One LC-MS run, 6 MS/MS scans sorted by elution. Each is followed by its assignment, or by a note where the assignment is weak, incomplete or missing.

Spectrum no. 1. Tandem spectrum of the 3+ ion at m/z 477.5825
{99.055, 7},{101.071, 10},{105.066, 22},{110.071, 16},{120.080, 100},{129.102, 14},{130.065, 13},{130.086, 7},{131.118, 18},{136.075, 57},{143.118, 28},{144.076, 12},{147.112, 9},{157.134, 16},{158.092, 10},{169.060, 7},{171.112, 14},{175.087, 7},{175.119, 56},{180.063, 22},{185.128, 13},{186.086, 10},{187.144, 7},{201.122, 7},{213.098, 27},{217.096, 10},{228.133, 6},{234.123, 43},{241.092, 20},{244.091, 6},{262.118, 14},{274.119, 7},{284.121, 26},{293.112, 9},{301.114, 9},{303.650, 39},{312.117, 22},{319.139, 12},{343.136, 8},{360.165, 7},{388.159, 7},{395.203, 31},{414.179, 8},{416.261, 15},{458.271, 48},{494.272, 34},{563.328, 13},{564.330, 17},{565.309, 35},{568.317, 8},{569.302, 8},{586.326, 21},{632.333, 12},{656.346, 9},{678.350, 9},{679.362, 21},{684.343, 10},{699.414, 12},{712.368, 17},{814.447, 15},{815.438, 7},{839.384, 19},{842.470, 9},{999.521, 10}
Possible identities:
1. NFGIGQDIQPK(+58.01)R (medium)
Assigned peaks: 101.07 imm. Q, 120.08 imm. F, 158.09 y1-NH3, 175.12 y1, 228.13 int GIG, 234.12 a2, 262.12 b2, 301.11 int GQD, 319.14 b3, 458.27 y3, 568.32 y4-H2O, 569.30 y4-NH3, 586.33 y4, 699.41 y5, 814.45 y6, 999.52 y8

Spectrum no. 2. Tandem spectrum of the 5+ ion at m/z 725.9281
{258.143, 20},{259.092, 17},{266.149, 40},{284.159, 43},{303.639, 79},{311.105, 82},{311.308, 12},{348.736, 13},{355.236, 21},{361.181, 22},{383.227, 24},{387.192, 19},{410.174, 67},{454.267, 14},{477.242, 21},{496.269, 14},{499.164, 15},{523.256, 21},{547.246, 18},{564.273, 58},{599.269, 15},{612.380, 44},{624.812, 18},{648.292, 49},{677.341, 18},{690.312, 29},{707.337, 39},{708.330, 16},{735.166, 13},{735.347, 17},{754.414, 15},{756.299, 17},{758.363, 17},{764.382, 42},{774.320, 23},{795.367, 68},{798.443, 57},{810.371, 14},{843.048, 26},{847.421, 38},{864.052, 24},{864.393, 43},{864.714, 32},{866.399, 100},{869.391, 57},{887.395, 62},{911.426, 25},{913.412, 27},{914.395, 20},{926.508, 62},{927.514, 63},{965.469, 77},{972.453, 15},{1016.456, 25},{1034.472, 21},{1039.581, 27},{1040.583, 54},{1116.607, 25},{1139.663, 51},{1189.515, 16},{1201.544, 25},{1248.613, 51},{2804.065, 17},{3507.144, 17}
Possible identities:
1. EKEEEELFPESERPEMLSEQEHM(+15.99)SISGSSAR with an M+2 precursor (fairly high)
Assigned peaks: 258.14 b2, 387.19 b3, 477.24 y5, 547.25 y6-NH3, 564.27 y6, 648.29 y28^5, 756.30 b6-H2O, 764.38 y8, 774.32 b6, 847.42 y9-CH4SO, 864.05 y23^3, 864.39 y23^3 M+1, 869.39 b7-H2O, 887.40 b7, 911.43 y9, 1016.46 b8-H2O, 1034.47 b8

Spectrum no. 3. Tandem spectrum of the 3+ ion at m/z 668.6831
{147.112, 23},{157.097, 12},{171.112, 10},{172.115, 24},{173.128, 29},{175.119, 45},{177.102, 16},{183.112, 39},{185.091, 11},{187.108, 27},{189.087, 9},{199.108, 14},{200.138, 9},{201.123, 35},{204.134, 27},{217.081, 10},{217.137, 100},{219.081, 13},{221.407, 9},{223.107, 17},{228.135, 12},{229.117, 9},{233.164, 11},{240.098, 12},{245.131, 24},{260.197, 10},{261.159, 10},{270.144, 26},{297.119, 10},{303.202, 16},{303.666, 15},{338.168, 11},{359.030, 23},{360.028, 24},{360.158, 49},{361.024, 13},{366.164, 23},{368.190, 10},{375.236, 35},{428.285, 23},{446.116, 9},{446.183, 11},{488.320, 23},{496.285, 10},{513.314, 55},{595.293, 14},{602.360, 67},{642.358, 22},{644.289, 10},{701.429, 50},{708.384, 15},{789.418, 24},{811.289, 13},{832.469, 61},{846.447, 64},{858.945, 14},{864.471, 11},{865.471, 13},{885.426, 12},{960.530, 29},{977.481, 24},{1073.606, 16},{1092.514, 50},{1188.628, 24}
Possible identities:
1. ISSPTGSK(+58.01)DLQMVNISLR (medium)
Assigned peaks: 173.13 a2, 175.12 y1, 183.11 b2-H2O, 201.12 b2, 270.14 b3-H2O, 375.24 y3, 488.32 y4, 602.36 y5, 644.29 int PTGSK(+58.01)D, 701.43 y6, 832.47 y7, 858.95 y15^2, 960.53 y8, 1073.61 y9, 1188.63 y10

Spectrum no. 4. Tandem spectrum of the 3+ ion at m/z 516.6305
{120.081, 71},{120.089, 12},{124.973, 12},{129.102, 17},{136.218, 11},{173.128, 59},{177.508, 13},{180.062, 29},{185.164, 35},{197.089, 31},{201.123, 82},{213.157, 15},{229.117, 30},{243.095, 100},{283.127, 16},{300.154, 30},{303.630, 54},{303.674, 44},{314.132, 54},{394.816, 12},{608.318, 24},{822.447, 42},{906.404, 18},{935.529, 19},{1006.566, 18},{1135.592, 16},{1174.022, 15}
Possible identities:
1. ISIVEALTLLN(-17.03)NHK (very low)
2. ISIVEALTLLNN(-17.03)HK (very low)
Localization is not certain.
Assigned peaks, taking the likeliest candidate: 129.10 y1-H2O, 173.13 a2, 201.12 b2, 300.15 int VEA, 608.32 y5, 822.45 y7, 935.53 y8, 1006.57 y9

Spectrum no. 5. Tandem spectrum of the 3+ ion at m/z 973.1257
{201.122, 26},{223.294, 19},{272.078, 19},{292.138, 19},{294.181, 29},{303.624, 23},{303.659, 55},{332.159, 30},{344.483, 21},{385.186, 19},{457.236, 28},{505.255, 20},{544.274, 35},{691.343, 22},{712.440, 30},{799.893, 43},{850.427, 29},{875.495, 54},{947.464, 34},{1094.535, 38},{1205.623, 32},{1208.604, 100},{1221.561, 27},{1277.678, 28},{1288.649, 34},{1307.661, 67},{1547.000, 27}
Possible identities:
1. VRLETIYIC(+57.02)GVDEM(+15.99)STQDVFSYFK with an M+1 precursor (fairly high)
2. VRLETIYIC(+57.02)GVDEM(+15.99)STQ(+0.98)DVFSYFK (very low)
Either deamidation, or the instrument picked a heavier isotope.
Assigned peaks, taking the likeliest candidate: 294.18 y2, 457.24 y3, 544.27 y4, 691.34 y5, 712.44 b6, 875.50 b7, 1205.62 b10, 1221.56 y10

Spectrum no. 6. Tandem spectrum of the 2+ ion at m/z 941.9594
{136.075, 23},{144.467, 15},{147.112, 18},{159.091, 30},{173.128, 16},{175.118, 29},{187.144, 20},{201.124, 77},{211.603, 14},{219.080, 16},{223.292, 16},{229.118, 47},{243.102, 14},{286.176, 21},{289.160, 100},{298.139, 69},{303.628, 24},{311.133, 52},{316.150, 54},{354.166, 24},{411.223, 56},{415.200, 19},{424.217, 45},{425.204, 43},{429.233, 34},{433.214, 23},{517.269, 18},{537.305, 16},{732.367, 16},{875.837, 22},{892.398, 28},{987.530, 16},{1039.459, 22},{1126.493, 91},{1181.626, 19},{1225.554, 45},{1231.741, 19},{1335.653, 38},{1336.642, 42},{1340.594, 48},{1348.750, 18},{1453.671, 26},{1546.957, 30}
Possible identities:
1. DLSLLDVSFC(+57.02)SQIDNR with an M+1 precursor (high)
Assigned peaks: 175.12 y1, 201.12 a2, 229.12 b2, 289.16 y2, 298.14 b3-H2O, 316.15 b3, 411.22 b4-H2O, 429.23 b4, 517.27 y4, 732.37 y6, 892.40 y7, 1039.46 y8, 1126.49 y9, 1225.55 y10, 1340.59 y11, 1453.67 y12

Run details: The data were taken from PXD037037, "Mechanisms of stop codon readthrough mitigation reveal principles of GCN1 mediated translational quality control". Species in the dataset: Caenorhabditis elegans and Homo sapiens. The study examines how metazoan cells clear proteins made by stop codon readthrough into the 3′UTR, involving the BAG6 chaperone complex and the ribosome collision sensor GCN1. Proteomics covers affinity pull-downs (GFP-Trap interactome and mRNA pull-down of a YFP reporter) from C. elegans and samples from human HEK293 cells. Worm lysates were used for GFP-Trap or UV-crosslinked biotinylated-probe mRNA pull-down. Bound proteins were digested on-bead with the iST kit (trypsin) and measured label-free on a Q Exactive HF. Digest: trypsin. The mass spectrometer used was Q Exactive HF, with HCD as the fragmentation method.